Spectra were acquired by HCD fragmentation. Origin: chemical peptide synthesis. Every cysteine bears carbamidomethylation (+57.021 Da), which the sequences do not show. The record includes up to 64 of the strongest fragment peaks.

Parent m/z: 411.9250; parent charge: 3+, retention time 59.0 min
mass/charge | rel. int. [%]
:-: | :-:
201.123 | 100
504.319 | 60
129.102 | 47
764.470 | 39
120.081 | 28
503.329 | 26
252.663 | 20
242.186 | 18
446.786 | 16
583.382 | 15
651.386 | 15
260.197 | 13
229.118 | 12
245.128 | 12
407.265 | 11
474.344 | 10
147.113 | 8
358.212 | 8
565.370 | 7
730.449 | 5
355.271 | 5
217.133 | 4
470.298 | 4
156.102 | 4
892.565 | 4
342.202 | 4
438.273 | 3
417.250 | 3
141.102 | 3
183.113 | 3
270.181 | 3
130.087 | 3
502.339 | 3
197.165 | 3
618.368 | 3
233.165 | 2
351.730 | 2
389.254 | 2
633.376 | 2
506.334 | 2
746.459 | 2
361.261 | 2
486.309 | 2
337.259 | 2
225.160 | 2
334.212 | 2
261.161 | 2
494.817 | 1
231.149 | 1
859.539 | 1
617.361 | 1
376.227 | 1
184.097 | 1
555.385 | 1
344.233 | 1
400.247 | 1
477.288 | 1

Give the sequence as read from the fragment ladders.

Taking the precursor at m/z 411.9250 with its charge of 3+, we get a neutral mass of 1232.753 Da.

Reading from the C-terminal end, the y series starts at water plus a proton (19.018):
y1 147.113: +128.095 = K
y2 260.197: +113.084 = L/I
y3 407.265: +147.068 = F
y4 504.319: +97.054 = P
y5 651.386: +147.067 = F
y6 764.470: +113.084 = L/I
y7 892.565: +128.095 = K
Final y -> MH+: 341.20 = residues not identified by this step

The b-ion series, read from the N-terminus, with a start of 1.007 (one proton):
b2 229.118: +228.111 = maybe D + L/I, or E + V, or M + P; order not shown
b3 342.202: +113.084 = L/I
b4 470.298: +128.096 = K
b5 583.382: +113.084 = L/I
b6 730.449: +147.067 = F

Result: [gap 228.111]LKLFPFLK, incomplete where a mass is shown. Leu and Ile weigh the same, so both are written L.

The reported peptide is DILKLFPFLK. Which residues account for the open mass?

The gap of 228.111 is DI, calculated 228.111.
Whole peptide: calculated 1232.753 Da, measured 1232.753.

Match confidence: near certain
Annotated peaks: 147.11 = y1 | 260.20 = y2 | 407.27 = y3 | 504.32 = y4 | 252.66 = y4++ | 651.39 = y5 | 764.47 = y6 | 892.57 = y7 | 446.79 = y7++ | 503.33 = y8++ | 229.12 = b2 | 342.20 = b3 | 470.30 = b4 | 583.38 = b5 | 730.45 = b6 | 129.10 = y1-H2O | 130.09 = y1-NH3 | 242.19 = y2-H2O | 389.25 = y3-H2O | 486.31 = y4-H2O | 438.27 = y7-NH3++ | 494.82 = y8-NH3++ | 565.37 = b5-H2O | 201.12 = a2 | 555.39 = a5 | 217.13 = internal FP-CO | 233.17 = internal LF-CO | 245.13 = internal FP | 261.16 = internal LF | 355.27 = internal ILK | 358.21 = internal LFP | 502.34 = internal LKLF | 120.08 = imm(F)